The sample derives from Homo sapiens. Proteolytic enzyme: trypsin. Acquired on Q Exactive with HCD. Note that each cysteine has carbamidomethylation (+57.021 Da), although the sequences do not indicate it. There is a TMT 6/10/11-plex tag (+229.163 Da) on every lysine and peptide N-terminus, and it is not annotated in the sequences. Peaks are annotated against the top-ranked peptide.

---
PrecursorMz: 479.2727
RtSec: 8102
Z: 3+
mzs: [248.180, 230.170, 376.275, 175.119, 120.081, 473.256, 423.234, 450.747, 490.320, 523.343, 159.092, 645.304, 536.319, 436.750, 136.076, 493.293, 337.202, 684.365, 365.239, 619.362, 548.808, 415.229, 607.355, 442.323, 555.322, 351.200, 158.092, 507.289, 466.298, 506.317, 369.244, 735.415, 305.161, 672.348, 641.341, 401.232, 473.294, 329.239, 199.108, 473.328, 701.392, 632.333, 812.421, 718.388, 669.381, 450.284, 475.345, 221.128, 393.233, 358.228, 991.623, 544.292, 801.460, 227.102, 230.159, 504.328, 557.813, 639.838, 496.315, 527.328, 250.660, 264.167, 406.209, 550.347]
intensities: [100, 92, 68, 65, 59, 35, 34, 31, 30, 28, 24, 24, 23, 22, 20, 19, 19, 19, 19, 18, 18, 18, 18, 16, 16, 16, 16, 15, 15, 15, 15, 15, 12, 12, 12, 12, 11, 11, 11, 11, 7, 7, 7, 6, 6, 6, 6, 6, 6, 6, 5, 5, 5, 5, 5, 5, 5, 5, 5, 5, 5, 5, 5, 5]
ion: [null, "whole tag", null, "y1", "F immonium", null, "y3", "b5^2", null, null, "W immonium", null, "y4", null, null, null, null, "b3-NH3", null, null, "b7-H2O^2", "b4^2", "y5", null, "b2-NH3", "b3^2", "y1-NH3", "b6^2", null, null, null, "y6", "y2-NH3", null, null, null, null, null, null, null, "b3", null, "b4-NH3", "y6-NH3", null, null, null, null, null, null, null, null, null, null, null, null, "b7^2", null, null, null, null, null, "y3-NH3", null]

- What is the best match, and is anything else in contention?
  {"RWEQALTFR": 0.99}

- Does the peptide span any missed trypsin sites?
  1; cleavage was missed after R1.